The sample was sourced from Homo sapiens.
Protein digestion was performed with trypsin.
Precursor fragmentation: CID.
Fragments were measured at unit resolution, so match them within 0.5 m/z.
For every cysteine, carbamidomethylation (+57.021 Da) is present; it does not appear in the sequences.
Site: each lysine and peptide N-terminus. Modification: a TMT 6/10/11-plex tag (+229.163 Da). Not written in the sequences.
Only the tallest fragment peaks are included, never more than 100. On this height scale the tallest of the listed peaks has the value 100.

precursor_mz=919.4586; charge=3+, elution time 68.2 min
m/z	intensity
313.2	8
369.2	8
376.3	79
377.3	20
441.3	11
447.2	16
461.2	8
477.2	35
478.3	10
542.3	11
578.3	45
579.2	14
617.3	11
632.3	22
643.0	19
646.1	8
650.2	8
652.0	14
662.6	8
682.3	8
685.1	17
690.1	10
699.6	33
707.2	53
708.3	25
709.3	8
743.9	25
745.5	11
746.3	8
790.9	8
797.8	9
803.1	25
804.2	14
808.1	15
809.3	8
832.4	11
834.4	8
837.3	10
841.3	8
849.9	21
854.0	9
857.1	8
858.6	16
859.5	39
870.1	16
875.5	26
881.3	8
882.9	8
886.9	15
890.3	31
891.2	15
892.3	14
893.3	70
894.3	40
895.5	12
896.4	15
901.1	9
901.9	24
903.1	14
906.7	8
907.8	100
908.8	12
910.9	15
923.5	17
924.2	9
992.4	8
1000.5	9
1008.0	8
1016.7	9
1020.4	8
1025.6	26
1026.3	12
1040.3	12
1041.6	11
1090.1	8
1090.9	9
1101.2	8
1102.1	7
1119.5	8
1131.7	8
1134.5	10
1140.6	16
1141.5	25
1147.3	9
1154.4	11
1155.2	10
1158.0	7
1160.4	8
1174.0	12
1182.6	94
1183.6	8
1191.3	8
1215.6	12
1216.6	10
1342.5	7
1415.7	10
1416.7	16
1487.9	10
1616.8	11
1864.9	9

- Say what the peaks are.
  376.3: y(1) +K; 477.2: y(2) +T; 578.3: y(3) +T; 707.2: y(4) +E; 893.3: y(5) +W; 447.2: y(5) 2+; 1141.5: y(7) +TF; 617.3: b(3) +EEE; 803.1: b(5) +GE; 890.3: b(6) +S; 652.0: b(10) 2+; 1415.7: b(11) +L; 743.9: b(12) 2+ +A; 808.1: b(13) 2+ +E; 1025.6: b(16) 2+ +TFW; 1090.1: b(17) 2+ +E; 1140.6: b(18) 2+ +T; 849.9: b(14)-H2O 2+; 923.5: b(15)-H2O 2+; 377.3: y(1) M+1; 478.3: y(2) M+1; 579.2: y(3) M+1; 804.2: b(5) M+1; 891.2: b(6) M+1; 894.3: y(5) M+1

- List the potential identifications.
  * EEEGESPLDSLAETFWETTK, 99%

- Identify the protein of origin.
  Tripeptidyl-peptidase 2 (TPP2, P29144), residues 1153 to 1172.

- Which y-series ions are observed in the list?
  y1, y2, y3, y4, y5 and y7.

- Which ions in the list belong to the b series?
  b3, b5, b6, b10, b11, b12, b13, b16, b17 and b18.